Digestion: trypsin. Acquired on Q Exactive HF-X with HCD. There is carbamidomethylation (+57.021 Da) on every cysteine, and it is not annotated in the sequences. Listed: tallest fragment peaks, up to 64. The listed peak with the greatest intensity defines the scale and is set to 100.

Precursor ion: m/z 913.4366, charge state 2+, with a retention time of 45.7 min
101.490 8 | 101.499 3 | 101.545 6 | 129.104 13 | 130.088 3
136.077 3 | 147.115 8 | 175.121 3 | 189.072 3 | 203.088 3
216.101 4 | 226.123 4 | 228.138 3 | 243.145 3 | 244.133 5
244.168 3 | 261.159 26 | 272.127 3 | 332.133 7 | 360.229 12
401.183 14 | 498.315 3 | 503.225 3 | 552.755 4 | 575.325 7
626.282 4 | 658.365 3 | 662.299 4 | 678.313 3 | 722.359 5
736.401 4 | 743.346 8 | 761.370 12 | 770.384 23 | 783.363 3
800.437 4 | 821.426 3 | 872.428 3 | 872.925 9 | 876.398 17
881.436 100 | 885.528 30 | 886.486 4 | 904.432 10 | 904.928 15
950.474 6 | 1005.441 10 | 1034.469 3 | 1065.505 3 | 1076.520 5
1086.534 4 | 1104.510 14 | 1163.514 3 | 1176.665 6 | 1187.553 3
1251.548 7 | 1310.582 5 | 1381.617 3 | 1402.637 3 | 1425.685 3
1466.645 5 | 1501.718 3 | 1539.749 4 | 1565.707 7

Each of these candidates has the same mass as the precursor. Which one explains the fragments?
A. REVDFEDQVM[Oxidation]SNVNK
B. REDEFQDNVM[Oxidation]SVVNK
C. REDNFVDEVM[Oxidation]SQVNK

C - REDNFVDEVM[Oxidation]SQVNK. Matching b and y ions: 6 for A, 8 for B and 21 for C.

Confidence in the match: near certain
Assigned peaks: y1-H2O (129.104); y1-NH3 (130.088); y1 (147.115); SQ internal (216.101); QV internal (228.138); y2-NH3 (244.133); y2 (261.159); y3 (360.229); b3 (401.183); b8++ (503.225); b9++ (552.755); y5 (575.325); b10++ (626.282); y6-CH4SO (658.365); b5 (662.299); y6 (722.359); b6 (761.370); b13++ (783.363); y7 (821.426); b7 (876.398); precursor-CH4SO++ (881.436); precursor-H2O++ (904.432); precursor-NH3++ (904.928); y8 (950.474); b8 (1005.441); y9 (1065.505); a9 (1076.520); b9 (1104.510); b10-CH4SO (1187.553); b10 (1251.548); b12-CH4SO (1402.637); y12 (1425.685); b12 (1466.645); b13-CH4SO (1501.718); b13 (1565.707)